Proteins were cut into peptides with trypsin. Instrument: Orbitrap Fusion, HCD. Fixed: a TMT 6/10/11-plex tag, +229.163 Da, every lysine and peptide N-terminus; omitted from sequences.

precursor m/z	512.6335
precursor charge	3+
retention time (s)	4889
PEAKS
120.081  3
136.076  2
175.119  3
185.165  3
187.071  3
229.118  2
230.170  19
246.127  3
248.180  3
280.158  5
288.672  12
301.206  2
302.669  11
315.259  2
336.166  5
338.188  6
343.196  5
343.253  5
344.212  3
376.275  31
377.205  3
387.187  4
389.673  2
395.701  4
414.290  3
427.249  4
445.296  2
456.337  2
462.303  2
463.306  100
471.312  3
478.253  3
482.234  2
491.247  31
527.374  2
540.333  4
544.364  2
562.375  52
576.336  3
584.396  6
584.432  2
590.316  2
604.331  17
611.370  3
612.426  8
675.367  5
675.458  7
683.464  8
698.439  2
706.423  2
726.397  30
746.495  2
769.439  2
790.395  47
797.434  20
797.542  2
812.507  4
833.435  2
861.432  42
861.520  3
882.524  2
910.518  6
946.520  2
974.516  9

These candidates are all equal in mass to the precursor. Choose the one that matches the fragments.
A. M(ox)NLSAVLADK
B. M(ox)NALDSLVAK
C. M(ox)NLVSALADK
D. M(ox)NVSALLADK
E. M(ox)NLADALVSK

M(ox)NLADALVSK, labeled E. Ion matches (b and y): 4 for A, 7 for B, 4 for C, 4 for D and 13 for E.

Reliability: 99%
Identified fragments: y2 463.306, y3 562.375, b5 790.395, b6 861.432, y1 376.275, b2 491.247, b5-64 726.397, b6-64 797.434, cleaved tag 230.170, b3 604.331, b7 974.516, y4 675.458, b7-64 910.518, b4 675.367, b2-64 427.249, b3-64 540.333, internal-AD 187.071, b1 377.205, a3 576.336, y6 861.520, b4-64 611.370, y2-18 445.296, a6 833.435, y3-18 544.364, a7 946.520, y5 746.495